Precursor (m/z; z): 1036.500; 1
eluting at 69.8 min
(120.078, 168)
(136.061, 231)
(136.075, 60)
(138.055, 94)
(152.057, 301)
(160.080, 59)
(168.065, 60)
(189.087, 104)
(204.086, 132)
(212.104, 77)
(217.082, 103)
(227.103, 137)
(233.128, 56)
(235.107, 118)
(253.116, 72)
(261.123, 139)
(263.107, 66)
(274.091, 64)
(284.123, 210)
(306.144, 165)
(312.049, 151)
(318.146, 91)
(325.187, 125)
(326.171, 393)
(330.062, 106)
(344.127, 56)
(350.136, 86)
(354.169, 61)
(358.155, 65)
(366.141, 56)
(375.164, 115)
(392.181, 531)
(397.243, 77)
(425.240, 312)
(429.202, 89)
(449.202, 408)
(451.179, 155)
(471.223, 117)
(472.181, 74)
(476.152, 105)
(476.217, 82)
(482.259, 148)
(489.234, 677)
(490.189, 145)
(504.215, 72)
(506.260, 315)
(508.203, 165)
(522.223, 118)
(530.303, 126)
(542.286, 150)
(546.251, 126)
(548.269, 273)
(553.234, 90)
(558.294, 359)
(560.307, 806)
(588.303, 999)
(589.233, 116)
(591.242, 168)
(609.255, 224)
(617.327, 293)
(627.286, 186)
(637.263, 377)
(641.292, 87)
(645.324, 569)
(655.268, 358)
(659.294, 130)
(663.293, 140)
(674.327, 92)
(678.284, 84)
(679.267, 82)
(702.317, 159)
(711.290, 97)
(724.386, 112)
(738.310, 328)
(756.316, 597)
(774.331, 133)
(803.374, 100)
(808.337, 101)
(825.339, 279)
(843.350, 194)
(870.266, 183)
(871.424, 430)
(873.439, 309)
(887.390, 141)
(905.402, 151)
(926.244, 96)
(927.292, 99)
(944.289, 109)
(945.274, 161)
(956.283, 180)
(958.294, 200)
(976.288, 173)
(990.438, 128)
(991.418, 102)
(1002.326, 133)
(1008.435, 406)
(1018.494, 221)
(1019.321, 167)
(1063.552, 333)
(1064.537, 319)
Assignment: YPLDVGPEF
Conf.: firm, 99%
Modified residues: none | Theoretical neutral mass: 1035.4913 Da | Intensity explained: 38% | Bonds covered: 7 of 8 | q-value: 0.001 | Protein match: Huntingtin (HTT, P42858) | Protein positions: 2843-2851 | Order taken from the database: P7-E8
Peak annotations:
mz,ion
392.181,y3
449.202,y4
548.269,y5
663.293,y6
873.439,y8
261.123,b2
489.234,b4
588.303,b5
645.324,b6
871.424,b8
471.223,b4-H2O
233.128,a2
560.307,a5
617.327,a6
1018.494,precursor-H2O
284.123,internal-GPE
326.171,internal-PLD
425.240,internal-PLDV
482.259,internal-PLDVG
120.078,immonium F
136.075,immonium Y

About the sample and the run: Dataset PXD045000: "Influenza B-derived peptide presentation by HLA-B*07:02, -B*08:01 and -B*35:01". Sample from Homo sapiens. The study identifies influenza B virus peptides presented by HLA-B*07:02, -B*08:01 and -B*35:01, using C1R B-lymphoblastoid cells transfected with each allele, infected with influenza B or left uninfected, and profiling HLA class I immunopeptidomes. This deposit holds the uninfected C1R.B*07:02 and C1R.B*35:01 samples, each split into 9 peptide fraction pools. Experimental condition: strain: C1R.B*35:01; material: B-lymphoblastoid cells; genotype: transfected with HLA-B*35:01; treatment: uninfected; extract: HLA class I peptides immunopurified with W6/32 antibody; fraction: pool 6. No enzymatic digestion preceded the measurement of these peptides. Spectra from Q Exactive.